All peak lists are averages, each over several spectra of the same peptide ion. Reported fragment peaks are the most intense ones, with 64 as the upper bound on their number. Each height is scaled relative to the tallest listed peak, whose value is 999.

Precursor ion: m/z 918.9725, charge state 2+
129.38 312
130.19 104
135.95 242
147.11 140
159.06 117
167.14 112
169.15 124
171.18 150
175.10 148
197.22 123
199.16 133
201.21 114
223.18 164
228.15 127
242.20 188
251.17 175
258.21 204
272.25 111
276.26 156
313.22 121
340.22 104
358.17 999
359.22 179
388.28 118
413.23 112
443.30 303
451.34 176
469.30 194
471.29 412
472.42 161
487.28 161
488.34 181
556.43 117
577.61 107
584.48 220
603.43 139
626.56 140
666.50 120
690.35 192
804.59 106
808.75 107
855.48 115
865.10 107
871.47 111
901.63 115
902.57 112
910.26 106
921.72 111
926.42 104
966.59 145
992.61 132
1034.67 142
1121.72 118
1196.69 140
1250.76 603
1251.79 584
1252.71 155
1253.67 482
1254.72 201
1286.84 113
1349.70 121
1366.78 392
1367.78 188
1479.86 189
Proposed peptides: {"YGHIIGTEYLSDLVEK": 0.99}
Mods: none; Explained intensity: 48%; Backbone bonds with an ion: 11 of 15; Residues whose order the peaks leave open: Y1-H3, T7-E8, L13-V14
Fragment ions: y1 at 147.11, y2 at 276.26, y4 at 488.34, y5 at 603.43, y6 at 690.35, y8 at 966.59, y10 at 1196.69, y11 at 1253.67, y12 at 1366.78, y13 at 1479.86, b3 at 358.17, b4 at 471.29, b5 at 584.48, b8 at 871.47, b9 at 1034.67, b12 at 1349.70, y2-H2O at 258.21, b3-H2O at 340.22, a4 at 443.30, a5 at 556.43, prec-H2O++ at 910.26, b3 iso1 at 359.22, b4 iso1 at 472.42, y11 iso1 at 1254.72, y12 iso1 at 1367.78

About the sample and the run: This sample is of Zea mays origin. Ions fragmented via HCD. The fragment scans are low resolution (about ±0.5 m/z).